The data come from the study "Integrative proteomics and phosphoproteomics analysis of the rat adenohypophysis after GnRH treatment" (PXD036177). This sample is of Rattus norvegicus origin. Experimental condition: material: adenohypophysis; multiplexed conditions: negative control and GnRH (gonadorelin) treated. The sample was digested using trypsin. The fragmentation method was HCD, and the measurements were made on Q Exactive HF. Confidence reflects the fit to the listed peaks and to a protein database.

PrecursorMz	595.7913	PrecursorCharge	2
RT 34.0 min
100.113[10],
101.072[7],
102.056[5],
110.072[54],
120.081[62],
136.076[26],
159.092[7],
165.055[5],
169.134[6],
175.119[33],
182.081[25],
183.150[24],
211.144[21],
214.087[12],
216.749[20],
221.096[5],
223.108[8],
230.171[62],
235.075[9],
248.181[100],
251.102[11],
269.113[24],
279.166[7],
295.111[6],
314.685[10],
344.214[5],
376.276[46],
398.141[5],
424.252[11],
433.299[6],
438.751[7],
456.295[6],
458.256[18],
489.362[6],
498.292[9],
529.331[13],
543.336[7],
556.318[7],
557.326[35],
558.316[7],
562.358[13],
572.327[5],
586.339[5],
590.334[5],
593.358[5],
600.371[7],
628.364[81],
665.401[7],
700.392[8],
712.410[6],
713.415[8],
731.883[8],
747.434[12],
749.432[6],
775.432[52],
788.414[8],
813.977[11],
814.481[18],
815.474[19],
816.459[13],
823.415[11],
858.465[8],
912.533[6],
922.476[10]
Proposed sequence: [+229.1629]-NNVAFM[+15.9949]SY
P(correct): 0.99
Modified residues: a TMT 6/10/11-plex tag on the N-terminus and oxidation on M6
Calculated mass: 1189.5641 Da
Share of listed intensity explained: 42%
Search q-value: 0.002
Protein's organism: Rattus norvegicus
Measured neutral mass: 1189.568 Da
Specificity: one end was not made by the enzyme
Order not fixed by the main ion series: none
Interpreted peaks: y1 +Y at 182.081 | y2 +S at 269.113 | b1 +[+229.1629]-N at 344.214 | b2 +N at 458.256 | b3 +V at 557.326 | b4 +A at 628.364 | b5 +F at 775.432 | b6 +M[+15.9949] at 922.476 | y2-H2O at 251.102 | y3-H2O at 398.141 | b6-CH4SO at 858.465 | a3 at 529.331 | a4 at 600.371 | a5 at 747.434 | F immonium at 120.081 | Y immonium at 136.076 | whole tag at 230.171